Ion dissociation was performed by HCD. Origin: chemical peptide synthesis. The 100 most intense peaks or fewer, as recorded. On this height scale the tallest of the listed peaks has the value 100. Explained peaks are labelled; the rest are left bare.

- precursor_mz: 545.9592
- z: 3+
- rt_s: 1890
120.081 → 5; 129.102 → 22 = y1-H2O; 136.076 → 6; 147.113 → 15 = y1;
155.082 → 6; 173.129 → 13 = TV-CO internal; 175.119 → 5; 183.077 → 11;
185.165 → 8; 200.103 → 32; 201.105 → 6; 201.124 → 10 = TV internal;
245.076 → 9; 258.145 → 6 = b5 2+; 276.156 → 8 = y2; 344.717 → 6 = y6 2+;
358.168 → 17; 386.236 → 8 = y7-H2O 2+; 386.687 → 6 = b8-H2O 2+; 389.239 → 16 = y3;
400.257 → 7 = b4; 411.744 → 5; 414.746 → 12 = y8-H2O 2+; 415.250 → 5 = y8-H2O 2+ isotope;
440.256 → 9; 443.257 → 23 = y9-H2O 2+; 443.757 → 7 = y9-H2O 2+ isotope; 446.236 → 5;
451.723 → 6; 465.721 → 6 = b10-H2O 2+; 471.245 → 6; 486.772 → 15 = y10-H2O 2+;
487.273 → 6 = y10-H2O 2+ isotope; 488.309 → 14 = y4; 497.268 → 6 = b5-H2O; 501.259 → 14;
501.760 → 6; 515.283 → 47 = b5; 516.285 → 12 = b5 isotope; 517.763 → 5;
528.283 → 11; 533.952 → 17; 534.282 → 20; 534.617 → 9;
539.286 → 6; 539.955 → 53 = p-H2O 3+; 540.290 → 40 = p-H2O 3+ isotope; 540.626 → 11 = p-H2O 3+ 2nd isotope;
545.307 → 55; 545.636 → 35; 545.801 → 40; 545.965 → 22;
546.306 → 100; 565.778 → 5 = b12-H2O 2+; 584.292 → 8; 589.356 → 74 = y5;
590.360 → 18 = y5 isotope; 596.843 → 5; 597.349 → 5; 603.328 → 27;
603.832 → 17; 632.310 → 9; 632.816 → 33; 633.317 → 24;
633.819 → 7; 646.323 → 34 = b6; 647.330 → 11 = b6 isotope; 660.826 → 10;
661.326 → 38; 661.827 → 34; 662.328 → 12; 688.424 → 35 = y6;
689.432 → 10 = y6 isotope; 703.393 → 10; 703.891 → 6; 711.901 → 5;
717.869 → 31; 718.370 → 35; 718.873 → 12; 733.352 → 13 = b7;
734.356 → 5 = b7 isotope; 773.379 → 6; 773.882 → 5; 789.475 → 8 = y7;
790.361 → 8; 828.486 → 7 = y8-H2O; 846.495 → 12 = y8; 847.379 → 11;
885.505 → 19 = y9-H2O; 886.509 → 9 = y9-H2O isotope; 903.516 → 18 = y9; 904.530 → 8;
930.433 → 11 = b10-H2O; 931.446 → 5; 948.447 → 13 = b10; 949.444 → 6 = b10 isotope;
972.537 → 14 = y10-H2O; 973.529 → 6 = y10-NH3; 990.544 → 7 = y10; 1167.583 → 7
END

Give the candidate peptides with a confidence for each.
KTAVDMSGGTVTVLEK 99%

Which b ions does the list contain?
b4, b5, b6, b7 and b10.

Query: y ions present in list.
y1, y2, y3, y4, y5, y6, y7, y8, y9 and y10.

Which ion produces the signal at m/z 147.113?
mz=147.113; ion=y1; description=the last residue (K), charge 1+